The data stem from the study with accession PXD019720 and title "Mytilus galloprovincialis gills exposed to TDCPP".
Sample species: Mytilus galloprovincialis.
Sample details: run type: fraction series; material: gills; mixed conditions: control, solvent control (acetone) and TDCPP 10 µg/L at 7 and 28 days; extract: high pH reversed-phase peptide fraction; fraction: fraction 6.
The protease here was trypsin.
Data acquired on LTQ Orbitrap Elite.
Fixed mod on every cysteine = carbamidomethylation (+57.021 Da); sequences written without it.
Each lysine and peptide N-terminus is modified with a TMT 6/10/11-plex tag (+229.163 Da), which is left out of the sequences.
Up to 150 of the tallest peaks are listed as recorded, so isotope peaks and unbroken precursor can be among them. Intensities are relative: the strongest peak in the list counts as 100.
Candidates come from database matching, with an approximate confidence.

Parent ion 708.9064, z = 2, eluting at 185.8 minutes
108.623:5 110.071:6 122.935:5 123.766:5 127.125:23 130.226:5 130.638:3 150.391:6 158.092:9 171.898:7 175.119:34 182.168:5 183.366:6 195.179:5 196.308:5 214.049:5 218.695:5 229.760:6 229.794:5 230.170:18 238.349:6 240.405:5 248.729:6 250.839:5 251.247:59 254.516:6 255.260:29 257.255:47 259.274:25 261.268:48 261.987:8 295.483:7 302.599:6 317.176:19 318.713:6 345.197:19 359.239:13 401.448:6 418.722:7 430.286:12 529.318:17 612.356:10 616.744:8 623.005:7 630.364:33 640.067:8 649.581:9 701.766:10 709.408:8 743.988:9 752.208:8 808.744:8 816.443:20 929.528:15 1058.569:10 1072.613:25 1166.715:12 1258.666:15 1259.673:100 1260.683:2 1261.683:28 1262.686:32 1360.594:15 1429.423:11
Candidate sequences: {"DIATWIELAR": "99%"}
PTMs: only the fixed ones | Monoisotopic mass: 1415.7976 Da | Error: +0.5 ppm | Bond coverage: 7 of 9 | From protein: DNA-dependent protein kinase catalytic subunit (MGAL_10B038026, A0A8B6EEW0) | Residues: 2845-2854 | Taxon: Mytilus galloprovincialis | Order not shown by the fragments: I2-A3, L8-A9
Identified fragments:
175.12	y1
359.24	y3
1072.61	y9
345.20	b1
529.32	b3
630.36	b4
816.44	b5
929.53	b6
1058.57	b7
158.09	y1-NH3
612.36	b4-H2O
430.29	a2
230.17	intact tag
127.13	tag reporter